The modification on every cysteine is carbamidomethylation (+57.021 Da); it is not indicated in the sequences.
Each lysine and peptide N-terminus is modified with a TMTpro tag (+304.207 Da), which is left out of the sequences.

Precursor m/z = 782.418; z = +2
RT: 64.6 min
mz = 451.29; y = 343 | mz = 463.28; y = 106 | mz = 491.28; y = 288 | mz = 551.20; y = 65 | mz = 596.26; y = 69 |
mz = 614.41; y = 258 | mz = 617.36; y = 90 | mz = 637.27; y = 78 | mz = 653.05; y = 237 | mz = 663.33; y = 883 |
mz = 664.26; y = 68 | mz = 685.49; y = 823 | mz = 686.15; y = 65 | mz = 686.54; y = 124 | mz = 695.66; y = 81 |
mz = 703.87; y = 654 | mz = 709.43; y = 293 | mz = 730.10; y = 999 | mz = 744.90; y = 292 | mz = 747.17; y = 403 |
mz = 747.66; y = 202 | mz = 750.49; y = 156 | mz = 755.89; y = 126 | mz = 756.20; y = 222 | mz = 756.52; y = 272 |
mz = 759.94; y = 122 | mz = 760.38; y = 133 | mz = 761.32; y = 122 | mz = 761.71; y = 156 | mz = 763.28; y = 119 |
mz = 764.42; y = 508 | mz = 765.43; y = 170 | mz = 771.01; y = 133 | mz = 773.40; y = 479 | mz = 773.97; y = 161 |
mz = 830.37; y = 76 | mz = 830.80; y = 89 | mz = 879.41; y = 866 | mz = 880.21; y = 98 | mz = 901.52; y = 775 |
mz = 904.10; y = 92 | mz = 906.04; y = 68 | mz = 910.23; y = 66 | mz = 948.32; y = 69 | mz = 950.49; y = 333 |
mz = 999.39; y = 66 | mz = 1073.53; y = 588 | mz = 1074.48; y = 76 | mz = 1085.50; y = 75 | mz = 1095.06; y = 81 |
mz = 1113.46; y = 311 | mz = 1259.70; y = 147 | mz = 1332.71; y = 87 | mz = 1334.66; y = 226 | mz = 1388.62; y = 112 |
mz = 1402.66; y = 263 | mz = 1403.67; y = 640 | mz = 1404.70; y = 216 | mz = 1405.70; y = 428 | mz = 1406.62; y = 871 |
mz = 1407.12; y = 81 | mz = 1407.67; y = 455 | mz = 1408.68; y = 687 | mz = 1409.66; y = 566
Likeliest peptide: WGDTDAYK
Confidence in the match: near certain, 99%
PTMs: only the fixed ones; Monoisotopic mass: 1562.8226 Da; Bond coverage: 6 of 7; Protein: Putative MerR-family transcriptional regulator (KY5_4442, A0A291QCE2); Location: 139-146; Organism: Streptomyces formicae; Order not shown by the fragments: G2-D3
Identified fragments: 451.29 = y_1+ | 614.41 = y_2+ | 685.49 = y_3+ | 901.52 = y_5+ | 1073.53 = y_7+ | 491.28 = b_1+ | 663.33 = b_3+ | 764.42 = b_4+ | 879.41 = b_5+ | 950.49 = b_6+ | 1113.46 = b_7+ | 596.26 = y_2-H2O+ | 999.39 = y_6-NH3+ | 463.28 = a_1+ | 1085.50 = a_7+ | 773.40 = precursor-H2O++ | 664.26 = b_3+ 13C | 765.43 = b_4+ 13C | 880.21 = b_5+ 13C | 1074.48 = y_7+ 13C

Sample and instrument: The sample is from Streptomyces formicae. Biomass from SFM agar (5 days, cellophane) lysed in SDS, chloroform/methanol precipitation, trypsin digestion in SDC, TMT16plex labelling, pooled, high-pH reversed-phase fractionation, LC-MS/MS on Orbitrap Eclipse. Sample details: material: whole-cell biomass; medium: SFM agar; time: 5 days growth. Digestion was done with trypsin. Mass spectrometer: Orbitrap Eclipse. Fragmentation method: CID. Fragments were measured at unit resolution, so match them within 0.5 m/z.